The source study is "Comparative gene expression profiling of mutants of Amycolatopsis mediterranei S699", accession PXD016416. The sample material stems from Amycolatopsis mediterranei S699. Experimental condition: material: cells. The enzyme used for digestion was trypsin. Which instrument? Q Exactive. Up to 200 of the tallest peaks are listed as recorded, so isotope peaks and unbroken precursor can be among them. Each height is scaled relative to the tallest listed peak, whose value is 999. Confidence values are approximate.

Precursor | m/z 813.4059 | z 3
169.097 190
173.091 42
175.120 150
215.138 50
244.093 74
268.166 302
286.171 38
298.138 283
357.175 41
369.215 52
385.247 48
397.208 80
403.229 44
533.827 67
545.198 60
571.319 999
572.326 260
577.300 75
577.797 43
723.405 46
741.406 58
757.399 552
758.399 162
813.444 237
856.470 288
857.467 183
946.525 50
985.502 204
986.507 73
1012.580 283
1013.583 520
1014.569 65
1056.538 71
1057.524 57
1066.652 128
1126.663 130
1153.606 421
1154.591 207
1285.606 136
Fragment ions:
175.120 y1+
403.229 y3+
571.319 y5+
757.399 y6+
856.470 y7+
985.502 y8+
1056.538 y9+
1153.606 y10+
577.300 y10++
173.091 b2+
286.171 b3+
385.247 b4+
741.406 b7+
1285.606 b11+
268.166 b3-H2O+
723.405 b7-H2O+
169.097 internal PA
215.138 internal TI
244.093 internal DQ
298.138 internal EPA
357.175 internal DQL
397.208 internal PAEV
545.198 internal WDNE
572.326 y5+ iso1
577.797 y10++ iso1
758.399 y6+ iso1
857.467 y7+ iso1
986.507 y8+ iso1
Peptide candidates:
1. ATIVDQLWDNEPAEVWPAVER	0.99
Modifications: none | Formula: C110H164N28O35 | Theoretical neutral mass: 2437.1914 Da | Precursor error: +1.8 ppm | Matched intensity: 73% | Cleavages seen: 12 of 20 | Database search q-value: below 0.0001 | Taxon: Amycolatopsis mediterranei